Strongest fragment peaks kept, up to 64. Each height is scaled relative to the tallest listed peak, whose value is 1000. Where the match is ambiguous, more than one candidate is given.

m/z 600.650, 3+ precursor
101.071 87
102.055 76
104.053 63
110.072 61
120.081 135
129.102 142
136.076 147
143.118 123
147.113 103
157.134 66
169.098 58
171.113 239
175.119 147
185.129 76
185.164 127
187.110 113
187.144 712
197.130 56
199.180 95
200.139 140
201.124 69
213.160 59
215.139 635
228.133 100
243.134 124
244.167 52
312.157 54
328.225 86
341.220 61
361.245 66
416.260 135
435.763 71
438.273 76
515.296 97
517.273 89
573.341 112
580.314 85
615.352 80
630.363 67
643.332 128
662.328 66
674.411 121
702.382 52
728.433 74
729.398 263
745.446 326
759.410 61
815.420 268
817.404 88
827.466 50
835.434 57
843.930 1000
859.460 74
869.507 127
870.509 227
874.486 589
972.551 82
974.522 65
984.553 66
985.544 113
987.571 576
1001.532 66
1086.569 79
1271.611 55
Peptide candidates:
1. IGGDGLQPLRDFDQIR (0.90)
Molecular formula: C78H126N24O25
Calculated monoisotopic mass: 1798.9326 Da
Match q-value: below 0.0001
Stretches of unproven order: G5-Q7, P8-D13, Q14-I15
Ion assignments: 101.071 (Q immonium), 120.081 (F immonium), 143.118 (a2), 171.113 (b2), 175.119 (y1), 200.139 (a3), 228.133 (b3), 416.260 (y3), 580.314 (y9^2), 729.398 (y12^2), 815.420 (y14^2), 843.930 (y15^2)

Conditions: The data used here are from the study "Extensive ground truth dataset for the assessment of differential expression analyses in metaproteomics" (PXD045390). The digestion used trypsin. Spectra were recorded on Orbitrap Exploris 480 using HCD fragmentation.